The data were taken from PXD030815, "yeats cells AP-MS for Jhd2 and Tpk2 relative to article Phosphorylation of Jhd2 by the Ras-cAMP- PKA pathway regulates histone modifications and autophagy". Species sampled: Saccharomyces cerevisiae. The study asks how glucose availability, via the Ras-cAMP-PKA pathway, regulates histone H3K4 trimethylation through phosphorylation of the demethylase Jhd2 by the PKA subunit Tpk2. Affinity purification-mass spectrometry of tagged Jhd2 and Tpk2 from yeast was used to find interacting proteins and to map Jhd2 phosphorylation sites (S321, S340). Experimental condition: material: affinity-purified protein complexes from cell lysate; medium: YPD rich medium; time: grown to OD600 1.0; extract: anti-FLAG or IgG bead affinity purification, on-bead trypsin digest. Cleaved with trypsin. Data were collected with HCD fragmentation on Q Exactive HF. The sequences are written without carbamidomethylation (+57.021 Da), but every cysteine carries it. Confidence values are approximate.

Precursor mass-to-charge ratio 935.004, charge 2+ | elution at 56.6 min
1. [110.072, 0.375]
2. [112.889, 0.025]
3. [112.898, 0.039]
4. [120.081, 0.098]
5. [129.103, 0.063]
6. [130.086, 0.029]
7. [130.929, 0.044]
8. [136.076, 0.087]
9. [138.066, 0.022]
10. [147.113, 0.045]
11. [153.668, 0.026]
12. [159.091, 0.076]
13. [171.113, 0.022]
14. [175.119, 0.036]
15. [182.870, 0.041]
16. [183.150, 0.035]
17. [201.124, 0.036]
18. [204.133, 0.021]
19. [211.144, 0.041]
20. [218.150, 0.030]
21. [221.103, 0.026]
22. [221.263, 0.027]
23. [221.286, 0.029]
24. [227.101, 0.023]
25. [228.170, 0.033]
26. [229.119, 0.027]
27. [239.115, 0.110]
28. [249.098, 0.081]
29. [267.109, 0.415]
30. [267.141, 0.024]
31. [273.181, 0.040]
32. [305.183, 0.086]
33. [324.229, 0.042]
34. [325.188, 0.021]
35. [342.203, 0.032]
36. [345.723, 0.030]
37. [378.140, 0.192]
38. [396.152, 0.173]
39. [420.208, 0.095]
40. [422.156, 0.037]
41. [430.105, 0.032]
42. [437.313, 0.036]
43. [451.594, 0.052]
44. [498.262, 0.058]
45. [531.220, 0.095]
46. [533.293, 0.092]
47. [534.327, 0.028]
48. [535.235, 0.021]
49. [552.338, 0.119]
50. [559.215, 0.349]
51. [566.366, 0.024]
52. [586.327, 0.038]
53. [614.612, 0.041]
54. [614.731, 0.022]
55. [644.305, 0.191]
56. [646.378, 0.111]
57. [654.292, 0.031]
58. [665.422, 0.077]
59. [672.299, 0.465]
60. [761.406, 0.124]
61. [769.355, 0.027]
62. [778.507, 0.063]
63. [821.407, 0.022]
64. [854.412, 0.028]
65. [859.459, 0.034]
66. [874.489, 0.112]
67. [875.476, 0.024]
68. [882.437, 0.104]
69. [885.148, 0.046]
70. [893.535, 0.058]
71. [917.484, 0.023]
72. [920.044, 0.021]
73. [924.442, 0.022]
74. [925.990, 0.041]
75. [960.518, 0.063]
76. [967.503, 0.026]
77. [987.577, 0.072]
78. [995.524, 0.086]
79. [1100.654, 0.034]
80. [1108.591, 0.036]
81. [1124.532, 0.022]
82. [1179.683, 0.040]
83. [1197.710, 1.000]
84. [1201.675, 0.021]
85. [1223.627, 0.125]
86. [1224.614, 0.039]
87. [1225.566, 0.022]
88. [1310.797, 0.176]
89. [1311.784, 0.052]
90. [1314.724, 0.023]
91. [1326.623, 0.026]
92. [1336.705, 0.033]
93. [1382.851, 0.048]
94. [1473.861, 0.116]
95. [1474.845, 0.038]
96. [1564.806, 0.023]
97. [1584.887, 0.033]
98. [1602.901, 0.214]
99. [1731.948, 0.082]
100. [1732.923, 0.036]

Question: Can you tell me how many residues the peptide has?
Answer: A total of 16 residues.

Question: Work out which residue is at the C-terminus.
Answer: Lysine, K.

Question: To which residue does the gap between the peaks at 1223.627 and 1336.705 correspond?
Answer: The step is 113.078; leucine or isoleucine (L/I) has residue mass 113.084 and matches it.

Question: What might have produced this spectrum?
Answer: HEEYLPLIIDIIDSAK
How sure: confident

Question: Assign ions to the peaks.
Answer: 110.072 is imm H; 129.103 is y1-H2O; 130.086 is y1-NH3; 136.076 is imm Y; 147.113 is y1; 183.150 is LP-CO internal; 201.124 is y2-NH3; 211.144 is LP internal; 218.150 is y2; 229.119 is ID internal; 239.115 is a2; 249.098 is b2-H2O; 267.109 is b2; 305.183 is y3; 324.229 is LPL internal; 342.203 is IID internal; 378.140 is b3-H2O; 396.152 is b3; 420.208 is y4; 422.156 is EEY internal; 437.313 is LPLI internal; 498.262 is b8 2+; 531.220 is a4; 533.293 is y5; 552.338 is PLIID internal; 559.215 is b4; 644.305 is a5; 646.378 is y6; 654.292 is b5-H2O; 665.422 is PLIIDI internal; 672.299 is b5; 761.406 is y7; 769.355 is b6; 874.489 is y8; 882.437 is b7; 925.990 is precursor-H2O 2+; 987.577 is y9; 995.524 is b8; 1100.654 is y10; 1108.591 is b9; 1197.710 is y11; 1223.627 is b10; 1310.797 is y12; 1336.705 is b11; 1473.861 is y13; 1584.887 is y14-H2O; 1602.901 is y14; 1731.948 is y15